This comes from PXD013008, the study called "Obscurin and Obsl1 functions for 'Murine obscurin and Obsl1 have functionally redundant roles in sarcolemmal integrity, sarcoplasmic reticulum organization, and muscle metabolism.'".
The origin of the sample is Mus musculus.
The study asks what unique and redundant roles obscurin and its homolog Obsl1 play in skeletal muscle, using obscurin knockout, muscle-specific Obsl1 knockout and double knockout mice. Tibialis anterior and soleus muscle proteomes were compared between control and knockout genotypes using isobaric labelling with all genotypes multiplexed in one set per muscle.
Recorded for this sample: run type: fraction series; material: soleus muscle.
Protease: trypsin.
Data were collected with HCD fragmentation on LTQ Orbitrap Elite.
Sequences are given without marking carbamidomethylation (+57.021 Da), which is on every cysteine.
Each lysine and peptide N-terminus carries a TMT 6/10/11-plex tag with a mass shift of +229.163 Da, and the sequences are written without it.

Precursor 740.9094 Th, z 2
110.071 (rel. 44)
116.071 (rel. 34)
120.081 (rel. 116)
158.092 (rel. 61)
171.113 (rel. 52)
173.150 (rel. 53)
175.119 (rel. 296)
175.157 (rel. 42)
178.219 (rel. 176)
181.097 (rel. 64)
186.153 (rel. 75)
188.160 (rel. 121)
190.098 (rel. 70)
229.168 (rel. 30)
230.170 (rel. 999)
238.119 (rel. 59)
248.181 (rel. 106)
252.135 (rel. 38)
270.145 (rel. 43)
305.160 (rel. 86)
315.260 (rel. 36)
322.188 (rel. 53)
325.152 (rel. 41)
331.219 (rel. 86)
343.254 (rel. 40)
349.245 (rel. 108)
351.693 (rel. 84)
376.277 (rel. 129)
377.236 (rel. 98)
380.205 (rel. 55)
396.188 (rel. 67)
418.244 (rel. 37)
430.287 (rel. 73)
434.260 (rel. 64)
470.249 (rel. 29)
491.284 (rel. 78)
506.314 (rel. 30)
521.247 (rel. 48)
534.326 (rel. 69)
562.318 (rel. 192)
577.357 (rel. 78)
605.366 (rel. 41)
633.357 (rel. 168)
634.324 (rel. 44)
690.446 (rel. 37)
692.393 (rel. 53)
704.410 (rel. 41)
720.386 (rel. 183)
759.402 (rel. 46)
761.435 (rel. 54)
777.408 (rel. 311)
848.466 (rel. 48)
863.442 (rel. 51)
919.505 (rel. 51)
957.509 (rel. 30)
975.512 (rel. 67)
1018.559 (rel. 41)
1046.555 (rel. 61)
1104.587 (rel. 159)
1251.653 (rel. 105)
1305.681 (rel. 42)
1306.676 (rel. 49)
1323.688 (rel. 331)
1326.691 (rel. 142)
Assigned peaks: 175.12 -> y1, 322.19 -> y2, 506.31 -> y4, 704.41 -> y6, 761.44 -> y7, 848.47 -> y8, 919.51 -> y9, 1104.59 -> y12, 377.24 -> b1, 434.26 -> b2, 491.28 -> b3, 562.32 -> b4, 633.36 -> b5, 720.39 -> b6, 777.41 -> b7, 975.51 -> b9, 1046.56 -> b10, 1306.68 -> b12, 158.09 -> y1-NH3, 305.16 -> y2-NH3, 418.24 -> y3-NH3, 759.40 -> b7-H2O, 957.51 -> b9-H2O, 349.25 -> a1, 534.33 -> a4, 605.37 -> a5, 692.39 -> a6, 1018.56 -> a10, 252.14 -> PTA-H2O internal, 270.15 -> PTA internal, 120.08 -> imm(F), 230.17 -> whole tag
Ranked matches:
- FGGAASGPTALFR (0.99)
Modified residues: only the fixed ones
Precursor error: +0.4 ppm
Explained intensity: 61%
Cleavages seen: 11 of 12
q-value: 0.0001
From protein: Smoothelin-like protein 1 (Smtnl1, Q99LM3)
Species: Mus musculus